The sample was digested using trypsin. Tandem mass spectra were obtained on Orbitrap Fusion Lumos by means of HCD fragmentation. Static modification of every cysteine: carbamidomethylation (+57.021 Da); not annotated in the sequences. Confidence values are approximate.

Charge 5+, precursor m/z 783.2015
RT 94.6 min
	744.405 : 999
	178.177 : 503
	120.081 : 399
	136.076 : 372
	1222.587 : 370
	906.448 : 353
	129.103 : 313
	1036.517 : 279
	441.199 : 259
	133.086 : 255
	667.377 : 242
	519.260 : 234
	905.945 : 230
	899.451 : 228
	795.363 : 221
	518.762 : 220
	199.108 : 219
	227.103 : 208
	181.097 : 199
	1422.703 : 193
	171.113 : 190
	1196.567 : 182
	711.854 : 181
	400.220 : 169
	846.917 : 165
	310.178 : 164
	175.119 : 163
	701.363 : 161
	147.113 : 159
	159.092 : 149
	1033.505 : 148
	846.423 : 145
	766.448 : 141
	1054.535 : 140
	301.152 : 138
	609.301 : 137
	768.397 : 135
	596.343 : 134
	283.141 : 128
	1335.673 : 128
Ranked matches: {"TPFNQLASTKYPEVDLPTVGSMLSIWADRPSAEYK": "90%"}
Molecular formula: C177H271N43O55S | Share of listed intensity explained: 60% | Measured neutral mass: 3910.971 Da | Order not shown by the fragments: T1-P2, F3-L6, A7-D15, P17-V19, G20-M22, A27-E33
Annotated peaks: Imm-F at 120.08; y1-H2O at 129.10; Imm-Y at 136.08; y1 at 147.11; Imm-W at 159.09; a2 at 171.11; b2-H2O at 181.10; b2 at 199.11; internal PE at 227.10; y2 at 310.18; internal QLAS at 400.22; internal PEVD at 441.20; y9++ at 518.76; y9++ 13C at 519.26; b6 at 701.36; y12++ at 711.85; y13++ at 768.40; b15++ at 846.42; y16++ at 905.95; y16++ 13C at 906.45; y9 at 1036.52; y19++ at 1054.54; y10 at 1222.59; y11 at 1335.67; y12 at 1422.70